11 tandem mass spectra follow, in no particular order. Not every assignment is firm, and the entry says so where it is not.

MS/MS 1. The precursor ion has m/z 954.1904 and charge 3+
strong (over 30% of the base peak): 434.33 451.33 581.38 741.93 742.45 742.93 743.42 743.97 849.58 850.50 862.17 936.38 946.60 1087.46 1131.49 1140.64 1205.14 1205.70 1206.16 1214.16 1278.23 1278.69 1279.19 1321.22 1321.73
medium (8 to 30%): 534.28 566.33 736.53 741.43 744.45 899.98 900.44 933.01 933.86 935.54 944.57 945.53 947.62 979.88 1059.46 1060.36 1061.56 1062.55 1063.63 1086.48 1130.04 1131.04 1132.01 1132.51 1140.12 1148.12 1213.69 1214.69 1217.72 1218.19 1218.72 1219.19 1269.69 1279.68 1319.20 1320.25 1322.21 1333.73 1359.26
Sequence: [iTRAQ8plex]-EFPGFLENQK[iTRAQ8plex]DPLAVDK[iTRAQ8plex] picked at isotope +1, possible; else [iTRAQ8plex]-EFPGFLEN[Deamidated]QK[iTRAQ8plex]DPLAVDK[iTRAQ8plex], unlikely; else [iTRAQ8plex]-EFPGFLENQ[Deamidated]K[iTRAQ8plex]DPLAVDK[iTRAQ8plex], unlikely
Protein: Protein S100-A10 (S100a10, P05943)
Residues: 38-54
Peak annotations for the first candidate: 434.33 b1 | 451.33 y1 | 566.33 y2 | 581.38 b2 | 736.53 y4 | 849.58 y5 | 899.98 b10 2+ | 933.01 y11 2+ | 946.60 y6 | 947.62 y6 isotope | 1062.55 b13 2+ | 1140.64 y15 2+ | 1148.12 b15 2+ | 1205.14 b16 2+ | 1214.16 y16 2+

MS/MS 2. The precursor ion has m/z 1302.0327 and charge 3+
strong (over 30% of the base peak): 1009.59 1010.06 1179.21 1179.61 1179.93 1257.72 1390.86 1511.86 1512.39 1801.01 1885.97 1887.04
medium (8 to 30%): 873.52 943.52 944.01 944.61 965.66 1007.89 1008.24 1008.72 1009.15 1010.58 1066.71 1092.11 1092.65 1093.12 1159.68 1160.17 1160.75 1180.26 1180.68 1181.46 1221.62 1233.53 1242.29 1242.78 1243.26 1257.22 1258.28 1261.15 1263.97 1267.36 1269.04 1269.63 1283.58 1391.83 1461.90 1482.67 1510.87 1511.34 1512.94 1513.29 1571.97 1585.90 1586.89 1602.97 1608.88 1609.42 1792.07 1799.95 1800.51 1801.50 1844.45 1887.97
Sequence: [iTRAQ8plex]-GVNIGGAGSYIYEK[iTRAQ8plex]PPTEAPQVTGPIEVPVVR picked at isotope +1, likely; else [iTRAQ8plex]-GVNIGGAGSYIYEK[iTRAQ8plex]PPTEAPQ[Deamidated]VTGPIEVPVVR, unlikely
A deamidated peptide is hard to tell from a heavier isotope of the unmodified one.
Peak annotations for the first candidate: 873.52 b7 | 943.52 y18 2+ | 965.66 y9 | 1009.59 b14 2+ | 1066.71 y10 | 1159.68 y19 2+ | 1221.62 b18 2+ | 1257.22 b19 2+ | 1390.86 y13 | 1391.83 y13 isotope | 1461.90 y14 | 1585.90 b13 | 1586.89 b13 isotope | 1885.97 y18 | 1887.04 y18 isotope

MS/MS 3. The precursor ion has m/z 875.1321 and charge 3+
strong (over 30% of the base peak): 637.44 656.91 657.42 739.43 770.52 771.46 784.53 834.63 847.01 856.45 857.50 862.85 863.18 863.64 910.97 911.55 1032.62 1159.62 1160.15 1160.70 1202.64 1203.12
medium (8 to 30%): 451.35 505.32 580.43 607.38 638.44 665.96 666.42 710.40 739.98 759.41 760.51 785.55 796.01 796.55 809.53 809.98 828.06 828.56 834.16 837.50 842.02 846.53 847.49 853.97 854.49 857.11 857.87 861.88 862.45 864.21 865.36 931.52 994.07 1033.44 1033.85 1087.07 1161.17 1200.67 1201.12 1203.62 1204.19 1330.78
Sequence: [iTRAQ8plex]-EAPGPIN[Deamidated]FTVFLTM[Oxidation]FGEK[iTRAQ8plex], possible; else [iTRAQ8plex]-EAPGPINFTVFLTM[Oxidation]FGEK[iTRAQ8plex] picked at isotope +1, unlikely
A deamidated peptide is hard to tell from a heavier isotope of the unmodified one.
Peak annotations for the first candidate: 451.35 y1 | 505.32 b2 | 580.43 y2 | 637.44 y3 | 638.44 y3 isotope | 657.42 b10-H2O 2+ | 666.42 b10 2+ | 739.98 b11 2+ | 784.53 y4 | 785.55 y4 isotope | 796.55 b12 2+ | 847.01 b13 2+ | 911.55 b14-H2O 2+ | 931.52 y5 | 994.07 b15 2+ | 1032.62 y6 | 1033.44 y6 isotope

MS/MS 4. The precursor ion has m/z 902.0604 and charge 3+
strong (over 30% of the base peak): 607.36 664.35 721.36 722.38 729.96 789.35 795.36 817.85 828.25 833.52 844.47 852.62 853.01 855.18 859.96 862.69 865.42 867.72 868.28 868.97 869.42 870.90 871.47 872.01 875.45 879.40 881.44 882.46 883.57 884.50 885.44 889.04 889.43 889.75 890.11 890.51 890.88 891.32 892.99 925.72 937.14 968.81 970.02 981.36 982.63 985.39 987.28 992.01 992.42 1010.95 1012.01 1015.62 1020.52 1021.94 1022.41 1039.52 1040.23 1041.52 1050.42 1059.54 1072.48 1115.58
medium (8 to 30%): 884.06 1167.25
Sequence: [iTRAQ8plex]-GGGFGGGSSFGGGSGFSGGGFGGGGFGGGR picked at isotope +1, unlikely
Peak annotations: 607.36 y7 | 664.35 y8 | 721.36 y9 | 722.38 y9 isotope | 789.35 b16 2+ | 868.28 y10 or y21 2+ | 881.44 b8 | 882.46 b8 isotope | 890.11 b19 2+ | 982.63 y12 | 992.01 b21 2+ | 1020.52 b22 2+ | 1039.52 y13 | 1115.58 b10

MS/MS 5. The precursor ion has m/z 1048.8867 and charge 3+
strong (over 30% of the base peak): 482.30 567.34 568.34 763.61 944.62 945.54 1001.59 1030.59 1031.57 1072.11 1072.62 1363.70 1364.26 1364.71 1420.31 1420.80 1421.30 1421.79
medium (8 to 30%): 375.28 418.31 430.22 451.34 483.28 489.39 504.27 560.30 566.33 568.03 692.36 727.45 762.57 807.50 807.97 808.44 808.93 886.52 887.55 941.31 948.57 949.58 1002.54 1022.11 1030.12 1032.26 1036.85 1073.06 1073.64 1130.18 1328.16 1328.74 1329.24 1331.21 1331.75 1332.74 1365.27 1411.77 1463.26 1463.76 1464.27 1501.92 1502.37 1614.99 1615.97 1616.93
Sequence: [iTRAQ8plex]-LASGGPVDTGPEYQQEVDRELFK[iTRAQ8plex] picked at isotope +1, unlikely; else [iTRAQ8plex]-LASGGPVDTGPEYQQ[Deamidated]EVDRELFK[iTRAQ8plex], unlikely; else [iTRAQ8plex]-LASGGPVDTGPEYQ[Deamidated]QEVDRELFK[iTRAQ8plex], unlikely
Peak annotations for the first candidate: 418.31 b1 | 451.34 y1 | 489.39 b2 | 886.52 b7 | 944.62 y12 2+ | 1001.59 b8 | 1002.54 b8 isotope | 1072.11 y15 2+ | 1328.16 y21 2+ | 1363.70 y22 2+

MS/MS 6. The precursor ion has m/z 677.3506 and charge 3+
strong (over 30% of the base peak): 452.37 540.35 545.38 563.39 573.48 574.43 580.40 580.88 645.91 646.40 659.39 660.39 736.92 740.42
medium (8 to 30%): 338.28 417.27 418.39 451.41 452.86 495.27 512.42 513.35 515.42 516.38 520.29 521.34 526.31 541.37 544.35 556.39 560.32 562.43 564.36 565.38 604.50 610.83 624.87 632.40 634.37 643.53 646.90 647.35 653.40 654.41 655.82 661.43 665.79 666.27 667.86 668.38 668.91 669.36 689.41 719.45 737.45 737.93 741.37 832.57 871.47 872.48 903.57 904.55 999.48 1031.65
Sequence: [iTRAQ8plex]-IWDLAQQMSLN[Deamidated]SYR, probable
PTMs: an iTRAQ 8-plex tag on the N-terminus and deamidation on N11
Chemical formula: C83[13C]7H140N23[15N]O27S
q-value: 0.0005
Protein: Methylosome protein WDR77 (Wdr77, Q4QR85)
Residues: 151-164
Peak annotations: 338.28 y2 | 418.39 b1 | 540.35 y4 | 541.37 y4 isotope | 580.40 b7 2+ | 604.50 b2 | 645.91 b8 2+ | 653.40 y5 | 654.41 y5 isotope | 689.41 b9 2+ | 719.45 b3 | 736.92 b10-H2O 2+ | 740.42 y6 | 741.37 y6 isotope | 832.57 b4 | 871.47 y7 | 872.48 y7 isotope | 903.57 b5 | 904.55 b5 isotope | 999.48 y8 | 1031.65 b6

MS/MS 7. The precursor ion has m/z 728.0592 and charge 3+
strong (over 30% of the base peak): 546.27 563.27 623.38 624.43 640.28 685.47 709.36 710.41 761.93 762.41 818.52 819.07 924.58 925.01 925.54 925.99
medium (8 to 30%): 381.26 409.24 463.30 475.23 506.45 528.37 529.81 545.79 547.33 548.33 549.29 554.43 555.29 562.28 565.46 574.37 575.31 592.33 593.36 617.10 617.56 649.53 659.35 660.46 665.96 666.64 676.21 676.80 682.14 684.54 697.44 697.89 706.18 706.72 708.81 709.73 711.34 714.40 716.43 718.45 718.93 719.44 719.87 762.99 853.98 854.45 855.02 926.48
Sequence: [iTRAQ8plex]-FSPLTANLM[Oxidation]NLLAENGR picked at isotope +1, possible; else [iTRAQ8plex]-FSPLTAN[Deamidated]LM[Oxidation]NLLAENGR, unlikely; else [iTRAQ8plex]-FSPLTANLM[Oxidation]N[Deamidated]LLAENGR, unlikely
A deamidated peptide is hard to tell from a heavier isotope of the unmodified one.
Peak annotations for the first candidate: 475.23 y4 | 546.27 y5 | 547.33 y5 isotope | 659.35 y6 | 666.64 y12 2+ | 762.41 b11 2+ | 818.52 b12 2+ | 853.98 b13 2+

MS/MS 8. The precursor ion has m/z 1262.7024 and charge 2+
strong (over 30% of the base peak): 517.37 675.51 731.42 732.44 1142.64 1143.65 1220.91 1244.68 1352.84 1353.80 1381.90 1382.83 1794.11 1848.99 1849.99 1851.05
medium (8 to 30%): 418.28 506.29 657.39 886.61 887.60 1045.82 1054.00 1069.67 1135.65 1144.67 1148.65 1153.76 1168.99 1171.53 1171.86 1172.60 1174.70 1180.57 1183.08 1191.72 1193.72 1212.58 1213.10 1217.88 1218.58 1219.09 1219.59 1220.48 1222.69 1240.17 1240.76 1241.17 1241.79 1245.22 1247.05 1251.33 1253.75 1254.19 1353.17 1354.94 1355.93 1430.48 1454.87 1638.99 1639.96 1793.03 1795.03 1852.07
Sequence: [iTRAQ8plex]-LVGTPNPSTPLPNTVPQ[Deamidated]FIAR, unlikely; else [iTRAQ8plex]-LVGTPNPSTPLPN[Deamidated]TVPQFIAR, unlikely
The site of the modification is ambiguous.
Peak annotations for the first candidate: 418.28 b1 | 506.29 y4 | 517.37 b2 | 657.39 b4-H2O | 675.51 b4 | 732.44 y6 | 886.61 b6 | 887.60 b6 isotope | 1054.00 y20 2+ | 1143.65 y10 | 1144.67 y10 isotope | 1153.76 b9-H2O | 1240.76 a10 | 1253.75 prec-H2O 2+ | 1353.80 y12 | 1354.94 y12 isotope | 1381.90 b11 | 1454.87 y13 | 1638.99 y15 | 1639.96 y15 isotope | 1793.03 b15 | 1849.99 y17 | 1851.05 y17 isotope

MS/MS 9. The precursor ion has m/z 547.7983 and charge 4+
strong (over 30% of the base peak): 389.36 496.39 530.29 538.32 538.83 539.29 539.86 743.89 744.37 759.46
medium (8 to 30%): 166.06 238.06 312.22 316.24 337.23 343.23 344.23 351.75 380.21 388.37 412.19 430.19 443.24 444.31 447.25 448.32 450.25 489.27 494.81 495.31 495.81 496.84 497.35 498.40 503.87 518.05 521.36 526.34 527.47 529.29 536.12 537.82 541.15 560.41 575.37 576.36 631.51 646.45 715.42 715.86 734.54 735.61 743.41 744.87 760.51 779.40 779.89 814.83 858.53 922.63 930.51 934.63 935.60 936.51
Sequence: [iTRAQ8plex]-ALAAAGYDVEK[iTRAQ8plex]N[Deamidated]NSR, possible; else [iTRAQ8plex]-ALAAAGYDVEK[iTRAQ8plex]NN[Deamidated]SR, unlikely
The site of the modification is ambiguous.
Peak annotations for the first candidate: 489.27 b2 | 496.39 y10 3+ | 560.41 b3 | 576.36 y7 2+ | 631.51 b4 | 715.42 y9 2+ | 743.89 y10 2+ | 759.46 b6 | 760.51 b6 isotope | 779.40 y11 2+ | 814.83 y12 2+ | 922.63 b7

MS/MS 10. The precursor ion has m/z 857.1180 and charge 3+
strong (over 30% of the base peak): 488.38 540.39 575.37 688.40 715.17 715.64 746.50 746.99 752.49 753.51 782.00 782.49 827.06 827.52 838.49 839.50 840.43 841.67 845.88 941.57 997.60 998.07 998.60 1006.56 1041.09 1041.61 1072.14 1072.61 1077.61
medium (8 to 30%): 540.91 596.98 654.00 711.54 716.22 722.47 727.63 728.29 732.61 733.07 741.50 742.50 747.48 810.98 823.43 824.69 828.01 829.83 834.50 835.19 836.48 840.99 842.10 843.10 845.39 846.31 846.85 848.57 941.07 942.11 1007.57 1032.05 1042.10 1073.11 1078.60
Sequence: [iTRAQ8plex]-VAGHPDVVINN[Deamidated]AAGNFISPSER, possible; else [iTRAQ8plex]-VAGHPDVVIN[Deamidated]NAAGNFISPSER, unlikely; else [iTRAQ8plex]-VAGHPDVVINNAAGNFISPSER picked at isotope +1, unlikely
Protein: 2,4-dienoyl-CoA reductase [(3E)-enoyl-CoA-producing], mitochondrial (Decr1, Q64591)
Residues: 134-155
Peak annotations for the first candidate: 488.38 y4 | 540.39 b8 2+ | 575.37 y5 | 596.98 b9 2+ | 654.00 b10 2+ | 688.40 y6 | 711.54 b11 2+ | 746.99 b12 2+ | 782.49 b13 2+ | 810.98 b14 2+ | 845.39 y16 2+ | 941.57 b16 2+ | 998.07 b17 2+ | 1006.56 y9 | 1007.57 y9 isotope | 1041.61 b18 2+ | 1077.61 y10 | 1078.60 y10 isotope

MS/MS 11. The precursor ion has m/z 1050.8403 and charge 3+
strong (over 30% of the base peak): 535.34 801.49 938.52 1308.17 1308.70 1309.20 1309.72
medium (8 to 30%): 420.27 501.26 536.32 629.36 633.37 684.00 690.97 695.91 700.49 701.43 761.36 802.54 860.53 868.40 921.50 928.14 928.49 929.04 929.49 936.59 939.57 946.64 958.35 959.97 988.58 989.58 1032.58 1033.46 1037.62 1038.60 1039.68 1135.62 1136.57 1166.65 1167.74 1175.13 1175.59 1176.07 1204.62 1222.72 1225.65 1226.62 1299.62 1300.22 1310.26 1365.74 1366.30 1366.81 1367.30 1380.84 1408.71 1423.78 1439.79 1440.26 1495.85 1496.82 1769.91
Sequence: [iTRAQ8plex]-DDPEVQFSWFVDDVEVHTAQTQPR picked at isotope +1, probable
PTMs: an iTRAQ 8-plex tag on the N-terminus
Chemical formula: C133[13C]7H205N36[15N]O46
Peak annotations: 420.27 b1 | 501.26 y4 | 535.34 b2 | 536.32 b2 isotope | 629.36 y5 | 633.37 y11 2+ | 690.97 y12 2+ | 700.49 y6 | 701.43 y6 isotope | 761.36 b4 | 801.49 y7 | 802.54 y7 isotope | 860.53 b5 | 921.50 y8-NH3 | 938.52 y8 | 939.57 y8 isotope | 988.58 b6 | 989.58 b6 isotope | 1037.62 y9 | 1135.62 b7 | 1136.57 b7 isotope | 1166.65 y10 | 1175.13 b17 2+ | 1204.62 b8-H2O | 1222.72 b8 | 1225.65 b18 2+ | 1308.17 y22 2+ | 1365.74 y23 2+ | 1380.84 y12 | 1408.71 b9 | 1439.79 b22 2+ | 1495.85 y13 | 1496.82 y13 isotope | 1769.91 b12

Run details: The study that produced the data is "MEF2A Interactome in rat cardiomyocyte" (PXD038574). The sample was prepared from Rattus norvegicus. Sample details: strain: Sprague Dawley; material: primary neonatal cardiomyocytes; treatment: anti-Flag immunoprecipitation; medium: DMEM/F12 with 10% fetal bovine serum; mixed conditions: 3 Flag-MEF2A transfected and 3 non-transfected control IPs. Enzymatic digestion was performed using trypsin. Measured on Orbitrap Fusion (CID). Fragment m/z values are accurate only to about 0.5.